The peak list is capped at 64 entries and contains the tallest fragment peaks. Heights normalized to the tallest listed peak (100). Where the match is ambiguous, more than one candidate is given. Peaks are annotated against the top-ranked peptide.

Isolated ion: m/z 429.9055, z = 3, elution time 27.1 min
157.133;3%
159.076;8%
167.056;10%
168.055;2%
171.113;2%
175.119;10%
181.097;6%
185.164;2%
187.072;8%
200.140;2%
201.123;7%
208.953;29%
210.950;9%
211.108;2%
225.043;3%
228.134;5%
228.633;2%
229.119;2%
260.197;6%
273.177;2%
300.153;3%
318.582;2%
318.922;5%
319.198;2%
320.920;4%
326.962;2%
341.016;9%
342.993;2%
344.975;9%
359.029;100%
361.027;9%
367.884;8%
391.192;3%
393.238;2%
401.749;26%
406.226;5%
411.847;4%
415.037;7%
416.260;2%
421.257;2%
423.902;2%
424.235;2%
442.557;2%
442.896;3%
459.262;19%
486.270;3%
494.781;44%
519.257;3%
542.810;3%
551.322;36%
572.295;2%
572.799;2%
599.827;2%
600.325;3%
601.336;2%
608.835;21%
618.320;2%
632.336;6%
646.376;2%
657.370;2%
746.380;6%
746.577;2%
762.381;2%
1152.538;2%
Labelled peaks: 175.119: y1 +R | 273.177: y4(2+) +TLR | 401.749: y6(2+) +KE | 459.262: y7(2+) +D | 494.781: y8(2+) +A | 551.322: y9(2+) +L | 367.884: y9(3+) | 608.835: y10(2+) +D | 406.226: y10(3+) | 187.072: b2 +AD | 300.153: b3 +L | 657.370: y5-NH3 | 393.238: y6-NH3(2+) | 486.270: y8-NH3(2+) | 542.810: y9-NH3(2+) | 599.827: y10-H2O(2+) | 600.325: y10-NH3(2+) | 159.076: a2 | 423.902: parent-H2O(3+) | 424.235: parent-NH3(3+)
Leading candidate: ADLADKETLRR
Reliability: high, 99%
Next best: none
Formula: C53H94N18O19
Calculated monoisotopic mass: 1286.6943 Da
Precursor mass error: +0.3 ppm
Intensity explained: 42%
Cleavages seen: 7 of 10
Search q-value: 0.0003
Protein: UDP-glucose 4-epimerase (galE, O67164)
Position in protein: 50-60
Taxon: Aquifex aeolicus
Observed mass: 1286.695 Da
Order taken from the database: K6-E7, T8-R10

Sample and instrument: Source organism: Aquifex aeolicus. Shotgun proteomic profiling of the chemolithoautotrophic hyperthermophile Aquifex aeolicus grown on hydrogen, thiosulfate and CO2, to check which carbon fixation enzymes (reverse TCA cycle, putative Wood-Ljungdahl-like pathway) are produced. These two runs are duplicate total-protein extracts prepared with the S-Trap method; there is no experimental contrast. Conditions of this sample: strain: VF5; material: cells; medium: SME mineral medium with H2/CO2 and thiosulfate; time: late exponential phase; extract: soluble fraction. The enzyme used for digestion was trypsin. MS instrument: Q Exactive | fragmentation: HCD.